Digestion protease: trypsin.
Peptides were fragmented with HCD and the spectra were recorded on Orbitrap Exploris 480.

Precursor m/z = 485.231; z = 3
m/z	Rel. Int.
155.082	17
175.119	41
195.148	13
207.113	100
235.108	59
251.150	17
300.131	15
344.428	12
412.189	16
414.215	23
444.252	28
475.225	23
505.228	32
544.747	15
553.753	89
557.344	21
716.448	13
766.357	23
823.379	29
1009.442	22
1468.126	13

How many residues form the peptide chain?
The peptide has 14 residues.

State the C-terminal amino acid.
Arginine (R)

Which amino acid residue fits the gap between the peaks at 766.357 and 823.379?
They sit 57.022 apart, and that matches glycine (G) (residue mass 57.021).

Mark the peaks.
155.082: int PG
175.119: y1+
207.113: a2+
235.108: b2+
412.189: y8++
475.225: y4+
505.228: y10++
544.747: y11-H2O++
553.753: y11++
766.357: y7+
823.379: y8+
1009.442: y10+

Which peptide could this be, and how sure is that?
SFLPGEGPGHGQDR
Confidence: very high
Could also be: none